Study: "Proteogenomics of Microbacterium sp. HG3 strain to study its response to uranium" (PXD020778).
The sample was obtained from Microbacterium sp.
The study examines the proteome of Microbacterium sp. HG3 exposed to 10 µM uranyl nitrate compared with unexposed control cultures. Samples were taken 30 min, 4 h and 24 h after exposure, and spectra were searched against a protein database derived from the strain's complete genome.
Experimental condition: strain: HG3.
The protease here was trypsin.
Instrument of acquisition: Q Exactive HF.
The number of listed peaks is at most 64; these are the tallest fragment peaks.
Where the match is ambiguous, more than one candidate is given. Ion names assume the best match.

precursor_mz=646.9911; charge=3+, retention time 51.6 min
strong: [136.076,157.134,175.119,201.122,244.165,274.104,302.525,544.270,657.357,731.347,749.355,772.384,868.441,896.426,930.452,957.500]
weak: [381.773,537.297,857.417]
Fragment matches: y2 = 244.165, y5 = 544.270, y6 = 657.357, y7 = 772.384, y9 = 930.452, b7 = 749.355, b8 = 896.426, b7-H2O = 731.347, internal-IS = 201.122, internal-SAD = 274.104, imm(Y) = 136.076
Top hit: RYSPSASFISADLGQDPK
Confidence: 0.90
Also possible: none found
Elemental formula: C85H131N23O29; Calculated monoisotopic mass: 1937.9483 Da; Mass error: +1.6 ppm; Cleavages seen: 7 of 17; Neutral mass: 1937.951 Da